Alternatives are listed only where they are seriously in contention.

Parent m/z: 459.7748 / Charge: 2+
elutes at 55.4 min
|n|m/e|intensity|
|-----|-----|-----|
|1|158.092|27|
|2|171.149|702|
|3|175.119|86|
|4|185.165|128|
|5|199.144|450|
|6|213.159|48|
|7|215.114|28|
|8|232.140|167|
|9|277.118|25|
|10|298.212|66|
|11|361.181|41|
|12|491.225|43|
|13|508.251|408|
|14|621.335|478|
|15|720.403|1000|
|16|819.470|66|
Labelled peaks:
158.092 y1-NH3
171.149 a2
175.119 y1
185.165 internal-VI-CO
199.144 b2
213.159 internal-VI
215.114 y2-NH3
232.140 y2
277.118 internal-FE
298.212 b3
361.181 y3
491.225 y4-NH3
508.251 y4
621.335 y5
720.403 y6
819.470 y7
Interpretation: VVVIFEGR (prob. 99%)
Modified residues: none | Monoisotopic mass: 917.5335 Da | Error: +1.7 ppm | Cleavages seen: 7 of 7 | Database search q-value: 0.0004

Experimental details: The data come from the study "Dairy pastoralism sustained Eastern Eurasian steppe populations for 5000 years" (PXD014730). Dental calculus demineralized, proteins extracted with a modified SP3 protocol, digested and analysed by LC-MS/MS on a Thermo Q Exactive. Conditions of this sample: organism: Homo sapiens (ancient); material: dental calculus; extract: demineralized, SP3 protein extraction. The proteins had been digested by trypsin. The mass spectrometer was Q Exactive.